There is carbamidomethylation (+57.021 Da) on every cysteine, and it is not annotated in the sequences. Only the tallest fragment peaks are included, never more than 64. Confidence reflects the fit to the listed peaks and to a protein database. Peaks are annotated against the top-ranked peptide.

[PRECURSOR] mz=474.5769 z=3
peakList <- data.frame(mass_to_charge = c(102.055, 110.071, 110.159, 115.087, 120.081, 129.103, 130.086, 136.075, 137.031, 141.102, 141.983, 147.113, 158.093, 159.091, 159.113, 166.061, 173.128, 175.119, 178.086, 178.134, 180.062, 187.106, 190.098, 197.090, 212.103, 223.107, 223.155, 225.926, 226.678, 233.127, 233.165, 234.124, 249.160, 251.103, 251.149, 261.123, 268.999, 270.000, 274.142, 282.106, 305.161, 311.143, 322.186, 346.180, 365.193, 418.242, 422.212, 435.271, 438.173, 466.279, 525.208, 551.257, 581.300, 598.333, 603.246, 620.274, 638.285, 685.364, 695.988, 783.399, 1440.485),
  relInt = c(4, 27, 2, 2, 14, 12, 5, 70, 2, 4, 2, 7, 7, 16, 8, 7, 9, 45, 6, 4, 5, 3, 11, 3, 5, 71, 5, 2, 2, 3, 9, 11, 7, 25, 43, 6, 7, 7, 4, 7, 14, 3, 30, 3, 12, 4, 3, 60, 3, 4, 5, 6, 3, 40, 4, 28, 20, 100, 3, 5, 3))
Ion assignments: 175.119 (y1 +R), 322.186 (y2 +F), 435.271 (y3 +L), 598.333 (y4 +Y), 685.364 (y5 +S), 251.149 (b2 +LH), 365.193 (b3 +N), 422.212 (b4 +G), 551.257 (b5 +E), 638.285 (b6 +S), 158.093 (y1-17), 305.161 (y2-17), 418.242 (y3-17), 620.274 (b6-18), 223.155 (a2), 159.113 (int SV-28), 187.106 (int SV), 223.107 (int SY-28), 251.103 (int SY), 438.173 (int HNGE), 102.055 (imm(E)), 110.071 (imm(H)), 120.081 (imm(F)), 136.075 (imm(Y))
Proposed peptides: {"LHNGESVSYLFR": "99%"}
Precursor mass error: -0.7 ppm
Intensity explained: 76%
Observed mass: 1420.709 Da

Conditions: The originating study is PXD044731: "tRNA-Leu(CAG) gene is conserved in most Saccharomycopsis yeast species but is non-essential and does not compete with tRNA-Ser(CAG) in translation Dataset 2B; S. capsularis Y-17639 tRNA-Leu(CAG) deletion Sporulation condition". The origin of the sample is Saccharomycopsis capsularis. The sample: strain: NRRL Y-17639; genotype: tRNA-Leu(CAG) deletion; material: cells; treatment: sporulation condition; medium: YM agar; time: 24 days at 25 °C. The proteins were cleaved with trypsin. The measurements were made on Q Exactive. The software merged each recognised isotope cluster into one peak at charge 1.